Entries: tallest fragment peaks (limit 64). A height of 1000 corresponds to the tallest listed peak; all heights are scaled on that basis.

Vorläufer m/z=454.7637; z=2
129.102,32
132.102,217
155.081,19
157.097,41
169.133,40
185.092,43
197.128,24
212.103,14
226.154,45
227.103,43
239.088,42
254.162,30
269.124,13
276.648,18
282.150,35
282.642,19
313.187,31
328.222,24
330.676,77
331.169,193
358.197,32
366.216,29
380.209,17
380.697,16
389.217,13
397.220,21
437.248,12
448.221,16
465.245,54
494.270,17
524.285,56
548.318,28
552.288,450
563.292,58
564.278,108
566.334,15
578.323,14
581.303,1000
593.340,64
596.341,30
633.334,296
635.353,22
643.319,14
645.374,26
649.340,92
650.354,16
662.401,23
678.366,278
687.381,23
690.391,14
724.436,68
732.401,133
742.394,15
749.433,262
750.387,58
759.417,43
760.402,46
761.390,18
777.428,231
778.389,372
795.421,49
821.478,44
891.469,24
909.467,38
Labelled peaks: y1+ (132.102) | y3+ (328.222) | y6+ (596.341) | y7+ (724.436) | y8+ (821.478) | b2+ (185.092) | b3+ (313.187) | b5+ (524.285) | b6+ (581.303) | b7+ (678.366) | b8+ (777.428) | b8++ (389.217) | b6-H2O+ (563.292) | b6-NH3+ (564.278) | b6-H2O++ (282.150) | b6-NH3++ (282.642) | b7-H2O++ (330.676) | b7-NH3++ (331.169) | b8-H2O+ (759.417) | b8-NH3+ (760.402) | b8-H2O++ (380.209) | a2+ (157.097) | a8+ (749.433) | internal GP (155.081) | internal PV-CO (169.133) | internal PV (197.128) | internal PN (212.103) | internal PK (226.154) | internal PNG (269.124) | internal KPNG (397.220) | internal PKPN (437.248) | internal PNGPV (465.245) | internal PKPNG (494.270)
Call: SPKPNGPVL (0.99)
Mods: none | Molecular formula: C41H69N11O12 | Calculated monoisotopic mass: 907.5127 Da | Precursor error: +0.1 ppm | Protein match: Transcription intermediary factor 1-alpha (TRIM24, O15164) | Protein's organism: Homo sapiens | Measured neutral mass: 907.513 Da | Residues whose order the peaks leave open: P4-N5
Likely interfering peptide: RPSGPGPEL (2+, m/z 455.24): b2+ (254.162) | y3+ (358.197) | b6+ (552.288) | b7+ (649.340) | b8+ (778.389)

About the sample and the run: Material from Homo sapiens was analysed. Experimental condition: strain: C1R.B*07:02; material: B-lymphoblastoid cells; genotype: transfected with HLA-B*07:02; treatment: uninfected; extract: HLA class I peptides immunopurified with W6/32 antibody; fraction: pool 2. Enzyme field: none; sample not digested. Mass spectrometer: Q Exactive.